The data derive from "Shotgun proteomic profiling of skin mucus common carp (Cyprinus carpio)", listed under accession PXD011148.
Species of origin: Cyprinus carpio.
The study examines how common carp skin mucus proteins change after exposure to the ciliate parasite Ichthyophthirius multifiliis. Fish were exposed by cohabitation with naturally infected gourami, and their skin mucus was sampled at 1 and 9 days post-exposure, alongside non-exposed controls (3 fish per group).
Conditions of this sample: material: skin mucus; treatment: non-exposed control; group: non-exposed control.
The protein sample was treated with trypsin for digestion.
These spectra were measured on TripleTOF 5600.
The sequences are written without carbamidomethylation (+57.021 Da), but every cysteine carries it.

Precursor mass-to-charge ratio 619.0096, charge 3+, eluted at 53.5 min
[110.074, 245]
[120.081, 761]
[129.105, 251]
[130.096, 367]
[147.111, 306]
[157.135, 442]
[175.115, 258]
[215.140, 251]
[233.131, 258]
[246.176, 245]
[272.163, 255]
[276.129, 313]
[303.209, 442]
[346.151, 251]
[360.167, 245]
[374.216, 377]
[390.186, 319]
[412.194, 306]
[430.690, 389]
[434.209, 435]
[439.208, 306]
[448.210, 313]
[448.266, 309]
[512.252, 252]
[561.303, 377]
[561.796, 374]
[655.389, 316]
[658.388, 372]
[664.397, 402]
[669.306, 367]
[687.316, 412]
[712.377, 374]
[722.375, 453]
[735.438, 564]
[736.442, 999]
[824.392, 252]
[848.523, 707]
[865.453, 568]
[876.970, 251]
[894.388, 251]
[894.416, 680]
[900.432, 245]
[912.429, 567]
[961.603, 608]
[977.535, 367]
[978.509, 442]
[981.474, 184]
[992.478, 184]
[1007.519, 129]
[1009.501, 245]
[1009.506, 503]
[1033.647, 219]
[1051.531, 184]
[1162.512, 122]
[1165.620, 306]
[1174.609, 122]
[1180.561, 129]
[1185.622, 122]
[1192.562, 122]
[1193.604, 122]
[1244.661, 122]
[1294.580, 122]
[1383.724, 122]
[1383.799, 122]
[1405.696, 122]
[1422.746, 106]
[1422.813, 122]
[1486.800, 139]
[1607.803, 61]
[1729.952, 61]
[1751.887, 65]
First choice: NGQTREHALLAFTLGVK [high]
Chemical formula: C82H135N25O24; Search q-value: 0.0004; Residues the ladder does not order: N1-H7, F12-V16
Fragment annotation:
mz,ion
110.074,imm H
120.081,imm F
147.111,y1
412.194,b7^2+
664.397,y6
669.306,b6-NH3
735.438,y7
848.523,y8
894.416,b8
961.603,y9
1174.609,b11-NH3